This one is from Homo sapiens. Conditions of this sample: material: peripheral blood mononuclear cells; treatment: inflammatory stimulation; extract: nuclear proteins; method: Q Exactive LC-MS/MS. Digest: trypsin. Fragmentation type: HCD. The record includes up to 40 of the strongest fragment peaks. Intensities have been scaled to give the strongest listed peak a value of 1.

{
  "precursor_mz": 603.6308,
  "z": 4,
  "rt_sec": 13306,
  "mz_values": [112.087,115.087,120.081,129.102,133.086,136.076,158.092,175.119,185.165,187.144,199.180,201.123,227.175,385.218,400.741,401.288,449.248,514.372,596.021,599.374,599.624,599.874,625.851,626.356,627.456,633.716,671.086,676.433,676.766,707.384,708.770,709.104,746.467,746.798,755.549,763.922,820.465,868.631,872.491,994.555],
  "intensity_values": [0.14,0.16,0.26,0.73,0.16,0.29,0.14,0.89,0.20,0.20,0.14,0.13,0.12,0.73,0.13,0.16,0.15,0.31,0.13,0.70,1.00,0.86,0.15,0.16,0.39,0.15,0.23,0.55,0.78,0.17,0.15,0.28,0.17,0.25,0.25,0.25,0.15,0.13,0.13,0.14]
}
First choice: RLDIAGRDITRYLIKLLLLR (99%)
Modified residues: none
Theoretical neutral mass: 2410.4900 Da
Precursor error: +1.7 ppm
Backbone bonds with an ion: 10 of 19
Protein: Actin-related protein 2 (ACTR2, P61160)
Position in protein: 181-200
Precursor neutral mass: 2410.494 Da
Interpreted peaks: 112.09 immonium R-NH3, 136.08 immonium Y, 158.09 y1-NH3, 175.12 y1, 199.18 internal LI-CO, 227.18 internal LI, 385.22 b3, 401.29 y3, 449.25 b8++, 514.37 y4, 599.37 p-NH3++++, 599.62 p-NH3++++ 13C, 599.87 p-NH3++++ 13C2, 625.85 b11-NH3++, 626.36 b6, 627.46 y5, 671.09 b17+++, 676.43 y17+++, 676.77 y17+++ 13C, 707.38 b12-NH3++, 708.77 b18+++, 709.10 b18+++ 13C, 746.47 b19+++, 746.80 b19+++ 13C, 755.55 y6, 763.92 b13-NH3++, 820.47 b14-NH3++, 868.63 y7